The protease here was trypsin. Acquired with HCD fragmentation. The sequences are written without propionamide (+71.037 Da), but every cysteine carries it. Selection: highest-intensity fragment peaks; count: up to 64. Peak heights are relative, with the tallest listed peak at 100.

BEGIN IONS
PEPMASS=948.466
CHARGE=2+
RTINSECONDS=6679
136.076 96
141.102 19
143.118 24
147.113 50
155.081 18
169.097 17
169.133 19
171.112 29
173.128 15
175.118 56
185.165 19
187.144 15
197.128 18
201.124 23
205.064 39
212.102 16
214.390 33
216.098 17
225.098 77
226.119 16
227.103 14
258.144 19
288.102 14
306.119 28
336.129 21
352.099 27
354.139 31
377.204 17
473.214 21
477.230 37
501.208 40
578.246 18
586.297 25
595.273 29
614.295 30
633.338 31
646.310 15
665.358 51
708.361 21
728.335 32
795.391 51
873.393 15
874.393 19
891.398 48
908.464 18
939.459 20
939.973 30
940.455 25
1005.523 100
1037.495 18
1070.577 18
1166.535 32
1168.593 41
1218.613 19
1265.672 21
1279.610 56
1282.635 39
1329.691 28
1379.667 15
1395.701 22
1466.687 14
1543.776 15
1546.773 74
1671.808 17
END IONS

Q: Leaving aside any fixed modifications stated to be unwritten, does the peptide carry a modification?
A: Modified: yes (dioxidation on W12).

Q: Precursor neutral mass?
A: The m/z less the proton mass (1.00728), all multiplied by 2, is 1894.917 Da.

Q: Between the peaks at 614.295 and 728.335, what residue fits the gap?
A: Gap 114.040: asparagine (N), residue mass 114.043.

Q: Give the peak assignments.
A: {"136.076": "immonium Y", "147.113": "y1", "173.128": "int. IS-CO", "201.124": "int. IS", "225.098": "b2", "258.144": "y2-H2O", "336.129": "b3-H2O", "354.139": "b3", "377.204": "y3", "473.214": "a4", "477.230": "int. SEFI", "501.208": "b4", "578.246": "y4-NH3", "586.297": "a5", "595.273": "y4", "614.295": "b5", "708.361": "y5", "728.335": "b6", "795.391": "y6", "873.393": "b7-H2O", "891.398": "b7", "908.464": "y7", "939.459": "precursor-H2O++", "1005.523": "y8", "1168.593": "y9", "1282.635": "y10", "1395.701": "y11", "1671.808": "y13"}

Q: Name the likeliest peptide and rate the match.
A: HSEFINYPISLW(+31.99)TEK [90%]

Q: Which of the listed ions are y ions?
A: y1, y3, y4, y5, y6, y7, y8, y9, y10, y11 and y13.